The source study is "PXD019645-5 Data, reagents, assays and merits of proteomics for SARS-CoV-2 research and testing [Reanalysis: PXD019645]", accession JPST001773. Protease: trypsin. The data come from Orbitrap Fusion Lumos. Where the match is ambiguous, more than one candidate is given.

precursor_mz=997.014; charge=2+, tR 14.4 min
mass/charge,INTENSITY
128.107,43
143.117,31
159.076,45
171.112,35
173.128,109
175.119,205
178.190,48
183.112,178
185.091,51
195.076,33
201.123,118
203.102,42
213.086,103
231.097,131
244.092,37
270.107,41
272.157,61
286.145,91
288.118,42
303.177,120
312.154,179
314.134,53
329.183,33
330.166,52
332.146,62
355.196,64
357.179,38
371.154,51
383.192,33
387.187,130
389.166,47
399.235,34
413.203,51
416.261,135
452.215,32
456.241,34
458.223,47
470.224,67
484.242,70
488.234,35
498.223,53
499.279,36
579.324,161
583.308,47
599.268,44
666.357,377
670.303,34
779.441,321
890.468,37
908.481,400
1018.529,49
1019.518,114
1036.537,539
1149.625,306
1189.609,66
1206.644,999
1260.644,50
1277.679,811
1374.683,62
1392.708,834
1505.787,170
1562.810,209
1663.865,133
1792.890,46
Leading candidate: VTETGLDAGLQELSYLQR, probability 0.99
Modified residues: none | Molecular formula: C86H141N23O31 | Theoretical neutral mass: 1992.0164 Da | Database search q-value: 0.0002 | Observed mass: 1992.013 Da | Stretches of unproven order: V1-T2
Peaks accounted for:
- 1206.644: y10
- 1392.708: y12
- 1277.679: y11
- 1036.537: y8
- 908.481: y7
- 666.357: y5
- 779.441: y6
- 1149.625: y9
- 1562.810: y14
- 175.119: y1
- 312.154: b3-H2O
- 183.112: b2-H2O
- 1505.787: y13
- 579.324: y4
- 416.261: y3
- 1663.865: y15
- 231.097: int TE
- 387.187: int TGLD
- 303.177: y2
- 201.123: b2
- 1019.518: y8-NH3
- 173.128: a2
- 213.086: int TE-H2O
- 470.224: b5-H2O
- 1189.609: y10-NH3
- 332.146: int TET
- 272.157: int TGL
- 314.134: int TET-H2O
- 330.166: b3
- 413.203: b4-H2O
- 1260.644: y11-NH3
- 1018.529: y8-H2O
- 389.166: int TETG
- 458.223: int QELS
- 583.308: b6-H2O
- 1792.890: y16
- 159.076: int TG
- 288.118: int ETG
- 203.102: int TE-CO
- 270.107: int ETG-H2O
- 357.179: int GLDA
- 244.092: int DAG
- 890.468: y7-H2O
- 171.112: int GL
- 488.234: b5
- 399.235: y3-NH3
- 143.117: int GL-CO